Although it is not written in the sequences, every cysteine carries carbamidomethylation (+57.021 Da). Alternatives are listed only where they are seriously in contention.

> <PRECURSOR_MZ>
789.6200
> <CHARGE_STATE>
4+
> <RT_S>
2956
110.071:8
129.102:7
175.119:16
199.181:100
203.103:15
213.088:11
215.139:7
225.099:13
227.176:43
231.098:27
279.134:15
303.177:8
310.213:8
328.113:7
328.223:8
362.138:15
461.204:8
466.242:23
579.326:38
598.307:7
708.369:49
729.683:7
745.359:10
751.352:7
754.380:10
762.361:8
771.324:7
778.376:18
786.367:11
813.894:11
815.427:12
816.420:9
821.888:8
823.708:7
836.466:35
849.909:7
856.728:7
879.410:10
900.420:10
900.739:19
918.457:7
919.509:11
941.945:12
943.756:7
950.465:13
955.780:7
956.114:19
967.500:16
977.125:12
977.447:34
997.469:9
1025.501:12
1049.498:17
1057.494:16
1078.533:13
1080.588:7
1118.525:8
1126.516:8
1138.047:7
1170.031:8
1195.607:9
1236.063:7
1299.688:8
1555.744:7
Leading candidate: LLTEMVM(ox)SHSQGGAAAGSSEDLMKELYQR
P(correct): 45%
Next best: LLTEM(ox)VMSHSQGGAAAGSSEDLMKELYQR [40%]
The fragments leave the site open.
Species: Homo sapiens
Peak annotations under the best match:
immonium H: 110.071
y1: 175.119
a2: 199.181
internal TE-28: 203.103
internal TE-18: 213.088
internal LT: 215.139
internal SH: 225.099
b2: 227.176
internal TE: 231.098
y2: 303.177
b3-18: 310.213
b3: 328.223
internal TEM: 362.138
internal TEMV: 461.204
y3: 466.242
y4: 579.326
y9^2+: 598.307
y5: 708.369
y13^2+: 778.376
y14^2+: 813.894
y23^3+: 823.708
y6: 836.466
y24^3+: 856.728
y25^3+: 900.420
y18^2+: 941.945
y7: 967.500
y19-17^2+: 997.469
y20^2+: 1049.498
y8: 1080.588
y9: 1195.607
y13: 1555.744

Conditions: The sample was obtained from Homo sapiens. Proteolytic enzyme: trypsin. Spectra were acquired by HCD fragmentation.